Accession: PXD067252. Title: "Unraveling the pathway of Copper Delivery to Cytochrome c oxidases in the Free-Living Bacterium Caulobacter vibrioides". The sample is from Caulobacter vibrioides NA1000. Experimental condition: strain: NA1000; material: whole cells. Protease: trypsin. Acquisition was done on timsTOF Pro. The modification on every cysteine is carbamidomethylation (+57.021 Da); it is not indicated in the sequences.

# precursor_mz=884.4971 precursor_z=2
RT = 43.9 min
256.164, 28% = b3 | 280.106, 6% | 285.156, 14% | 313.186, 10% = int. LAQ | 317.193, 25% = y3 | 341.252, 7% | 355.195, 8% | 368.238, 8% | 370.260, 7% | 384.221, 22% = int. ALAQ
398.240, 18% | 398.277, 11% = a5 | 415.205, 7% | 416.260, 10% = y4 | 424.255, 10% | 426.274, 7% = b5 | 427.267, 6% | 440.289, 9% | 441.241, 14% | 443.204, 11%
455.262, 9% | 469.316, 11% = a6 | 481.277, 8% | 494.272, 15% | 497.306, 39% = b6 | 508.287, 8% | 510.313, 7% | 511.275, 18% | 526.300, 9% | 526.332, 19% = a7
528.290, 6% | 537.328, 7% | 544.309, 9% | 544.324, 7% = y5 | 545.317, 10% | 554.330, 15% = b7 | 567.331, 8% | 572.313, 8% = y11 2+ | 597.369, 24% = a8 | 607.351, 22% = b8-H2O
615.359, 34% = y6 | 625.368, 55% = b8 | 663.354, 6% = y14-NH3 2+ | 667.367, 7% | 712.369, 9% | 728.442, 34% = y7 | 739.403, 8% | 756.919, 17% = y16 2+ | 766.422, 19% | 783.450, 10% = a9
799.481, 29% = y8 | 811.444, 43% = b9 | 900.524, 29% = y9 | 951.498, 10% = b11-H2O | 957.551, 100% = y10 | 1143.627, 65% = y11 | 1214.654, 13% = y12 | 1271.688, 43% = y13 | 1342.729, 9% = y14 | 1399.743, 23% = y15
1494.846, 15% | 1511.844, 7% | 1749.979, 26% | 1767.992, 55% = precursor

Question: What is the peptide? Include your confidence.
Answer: VGVIGAGAWGTALAQVAAR
Confidence: 99%

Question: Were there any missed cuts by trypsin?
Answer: No, none.

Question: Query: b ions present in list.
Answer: b3, b5, b6, b7, b8 and b9.

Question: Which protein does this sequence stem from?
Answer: Glycerol-3-phosphate dehydrogenase [NAD(P)+] (gpsA, P58141), residues 6 to 24.